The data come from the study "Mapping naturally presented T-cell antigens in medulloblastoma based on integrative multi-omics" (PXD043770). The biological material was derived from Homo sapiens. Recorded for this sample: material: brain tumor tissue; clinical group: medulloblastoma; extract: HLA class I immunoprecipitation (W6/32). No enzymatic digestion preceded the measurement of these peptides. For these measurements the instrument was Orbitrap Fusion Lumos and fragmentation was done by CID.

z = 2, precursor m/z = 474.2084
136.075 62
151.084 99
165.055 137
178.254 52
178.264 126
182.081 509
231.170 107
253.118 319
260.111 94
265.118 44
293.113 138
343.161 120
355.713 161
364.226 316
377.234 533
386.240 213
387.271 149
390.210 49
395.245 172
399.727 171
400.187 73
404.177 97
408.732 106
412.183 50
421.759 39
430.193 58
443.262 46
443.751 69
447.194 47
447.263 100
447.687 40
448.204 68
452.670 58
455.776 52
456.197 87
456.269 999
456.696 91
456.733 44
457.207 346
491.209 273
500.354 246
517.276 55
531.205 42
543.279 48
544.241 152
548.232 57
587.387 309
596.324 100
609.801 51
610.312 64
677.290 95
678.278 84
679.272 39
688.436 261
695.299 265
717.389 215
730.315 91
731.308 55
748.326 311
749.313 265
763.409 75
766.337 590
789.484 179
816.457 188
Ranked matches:
- STTNSGFAY | very strong
Calculated monoisotopic mass: 946.4032 Da
Bonds covered: 5 of 8
Source protein: Nuclear pore complex protein Nup98-Nup96 (NUP98, P52948)
Protein positions: 244-252
Organism: Homo sapiens
Order not fixed by the main ion series: S1-N4
Peak identities:
136.075 62 imm Y
151.084 99 ?
165.055 137 ?
178.254 52 ?
178.264 126 ?
182.081 509 y1+
231.170 107 ?
253.118 319 y2+
260.111 94 ?
265.118 44 ?
293.113 138 ?
343.161 120 ?
355.713 161 ?
364.226 316 ?
377.234 533 ?
386.240 213 ?
387.271 149 ?
390.210 49 ?
395.245 172 ?
399.727 171 ?
400.187 73 y3+
404.177 97 b4+
408.732 106 ?
412.183 50 ?
421.759 39 ?
430.193 58 ?
443.262 46 ?
443.751 69 ?
447.194 47 ?
447.263 100 ?
447.687 40 ?
448.204 68 ?
452.670 58 ?
455.776 52 ?
456.197 87 ?
456.269 999 ?
456.696 91 ?
456.733 44 ?
457.207 346 y4+
491.209 273 b5+
500.354 246 ?
517.276 55 ?
531.205 42 b6-NH3+
543.279 48 ?
544.241 152 y5+
548.232 57 b6+
587.387 309 ?
596.324 100 ?
609.801 51 ?
610.312 64 ?
677.290 95 b7-H2O+
678.278 84 b7-NH3+
679.272 39 ?
688.436 261 ?
695.299 265 b7+
717.389 215 ?
730.315 91 ?
731.308 55 ?
748.326 311 b8-H2O+
749.313 265 b8-NH3+
763.409 75 ?
766.337 590 b8+
789.484 179 ?
816.457 188 ?
Probably co-isolated: SATTSLRVL [z=2] - y2+ (231.170) | y3+ (387.271) | b5+ (448.204) | y4+ (500.354) | y5+ (587.387) | y6+ (688.436) | b7+ (717.389) | y7+ (789.484) | b8+ (816.457)